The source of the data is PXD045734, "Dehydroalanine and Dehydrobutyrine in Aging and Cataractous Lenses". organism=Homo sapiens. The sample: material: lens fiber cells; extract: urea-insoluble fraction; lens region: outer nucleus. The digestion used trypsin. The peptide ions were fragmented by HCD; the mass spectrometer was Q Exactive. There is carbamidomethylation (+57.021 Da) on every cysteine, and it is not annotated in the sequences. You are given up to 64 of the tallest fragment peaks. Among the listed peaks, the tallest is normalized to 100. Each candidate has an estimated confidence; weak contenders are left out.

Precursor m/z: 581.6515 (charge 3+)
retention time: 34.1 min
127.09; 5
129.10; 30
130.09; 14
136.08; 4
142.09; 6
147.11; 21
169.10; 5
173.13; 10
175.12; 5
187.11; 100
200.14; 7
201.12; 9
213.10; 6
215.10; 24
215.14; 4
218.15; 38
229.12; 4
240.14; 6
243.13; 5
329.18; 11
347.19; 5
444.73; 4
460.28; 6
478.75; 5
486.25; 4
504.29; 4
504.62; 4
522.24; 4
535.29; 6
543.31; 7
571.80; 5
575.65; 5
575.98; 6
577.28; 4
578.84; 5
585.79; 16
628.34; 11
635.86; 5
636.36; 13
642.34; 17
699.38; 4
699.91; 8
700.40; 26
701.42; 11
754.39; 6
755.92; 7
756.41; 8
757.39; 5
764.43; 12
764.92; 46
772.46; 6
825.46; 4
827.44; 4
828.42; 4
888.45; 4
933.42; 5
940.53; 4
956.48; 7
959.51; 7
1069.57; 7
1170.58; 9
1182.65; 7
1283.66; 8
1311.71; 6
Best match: DVEKN(deam)RVEAGALLQ(deam)AK (strong)
PTMs: deamidation on N5 and deamidation on Q14; Theoretical neutral mass: 1741.9210 Da; Precursor mass error: +6.7 ppm; Matched intensity: 71%; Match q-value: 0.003; Protein's organism: Homo sapiens; Order taken from the database: R6-E8, G10-A11
Peak assignments: y1 at 147.11, y2 at 218.15, y3 at 347.19, y4 at 460.28, y7 at 701.42, y8 at 772.46, y11++ at 578.84, y12++ at 636.36, y13++ at 700.40, y14++ at 764.92, y15+++ at 543.31, b2 at 215.10, b8++ at 486.25, b11 at 1170.58, b11++ at 585.79, b12 at 1283.66, b12++ at 642.34, y1-H2O at 129.10, y1-NH3 at 130.09, y2-H2O at 200.14, y2-NH3 at 201.12, y3-H2O at 329.18, y14-H2O++ at 755.92, y14-NH3++ at 756.41, b11-NH3++ at 577.28, a2 at 187.11, precursor-H2O+++ at 575.65, precursor-NH3+++ at 575.98, VE internal at 229.12, LQ(deam) internal at 243.13